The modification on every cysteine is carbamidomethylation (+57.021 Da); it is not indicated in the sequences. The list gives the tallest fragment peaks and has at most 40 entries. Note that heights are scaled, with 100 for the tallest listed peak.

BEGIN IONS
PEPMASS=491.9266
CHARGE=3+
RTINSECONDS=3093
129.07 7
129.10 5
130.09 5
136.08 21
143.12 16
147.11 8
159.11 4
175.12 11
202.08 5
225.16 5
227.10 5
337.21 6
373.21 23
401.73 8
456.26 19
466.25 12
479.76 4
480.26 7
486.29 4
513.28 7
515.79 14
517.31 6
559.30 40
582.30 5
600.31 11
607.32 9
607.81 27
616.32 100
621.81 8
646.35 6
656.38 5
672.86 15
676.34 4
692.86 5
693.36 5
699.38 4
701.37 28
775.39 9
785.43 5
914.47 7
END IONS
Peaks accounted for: none
Match: no reliable match

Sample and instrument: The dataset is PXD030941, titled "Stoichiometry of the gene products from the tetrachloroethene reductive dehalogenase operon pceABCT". Material from Dehalobacter restrictus was analysed. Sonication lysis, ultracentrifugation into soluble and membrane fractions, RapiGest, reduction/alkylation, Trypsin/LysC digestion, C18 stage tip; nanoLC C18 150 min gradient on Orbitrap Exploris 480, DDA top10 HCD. Proteins were proteolysed with trypsin. Run on Orbitrap Exploris 480, fragmented with HCD.